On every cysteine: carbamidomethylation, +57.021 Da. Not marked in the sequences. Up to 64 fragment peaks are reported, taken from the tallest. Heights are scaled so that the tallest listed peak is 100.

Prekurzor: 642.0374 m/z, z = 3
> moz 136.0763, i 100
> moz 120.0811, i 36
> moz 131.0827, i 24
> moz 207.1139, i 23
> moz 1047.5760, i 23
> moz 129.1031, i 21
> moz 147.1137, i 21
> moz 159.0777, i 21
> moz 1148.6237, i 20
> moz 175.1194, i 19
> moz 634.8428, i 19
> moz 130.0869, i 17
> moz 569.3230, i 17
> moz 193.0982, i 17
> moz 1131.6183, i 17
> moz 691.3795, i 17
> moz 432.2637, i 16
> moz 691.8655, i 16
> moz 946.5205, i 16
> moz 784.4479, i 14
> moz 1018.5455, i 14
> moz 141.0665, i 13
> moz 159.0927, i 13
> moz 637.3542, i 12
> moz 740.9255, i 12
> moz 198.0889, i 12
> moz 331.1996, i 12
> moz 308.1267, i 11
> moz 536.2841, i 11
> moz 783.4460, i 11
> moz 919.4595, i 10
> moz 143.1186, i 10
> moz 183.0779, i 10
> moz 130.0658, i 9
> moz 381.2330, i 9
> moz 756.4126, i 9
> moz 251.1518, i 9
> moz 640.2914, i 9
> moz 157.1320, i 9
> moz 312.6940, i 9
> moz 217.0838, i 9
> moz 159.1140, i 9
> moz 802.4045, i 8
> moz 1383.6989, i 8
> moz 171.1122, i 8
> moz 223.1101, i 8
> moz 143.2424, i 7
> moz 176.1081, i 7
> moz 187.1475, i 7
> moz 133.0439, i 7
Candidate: VALRNDSYVLHLVLPSK
How sure: 99%
Other possibilities: -
Precursor mass error: -2.0 ppm | Bond coverage: 10 of 16 | Neutral mass: 1923.090 Da | Order not shown by the fragments: V1-A2, L3-S7, P15-S16
Annotation: 129.1031: y1-H2O+, 130.0869: y1-NH3+, 136.0763: immonium Y, 143.1186: a2+, 147.1137: y1+, 171.1122: b2+, 331.1996: y3+, 634.8428: b11++, 691.3795: b12++, 740.9255: b13++, 756.4126: b7+, 919.4595: b8+, 1018.5455: b9+, 1131.6183: b10+

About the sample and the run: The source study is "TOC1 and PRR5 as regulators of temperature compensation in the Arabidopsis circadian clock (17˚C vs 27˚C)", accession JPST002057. Taxonomy: Arabidopsis thaliana. The digesting enzyme was trypsin. Setup: Orbitrap Exploris 480, HCD.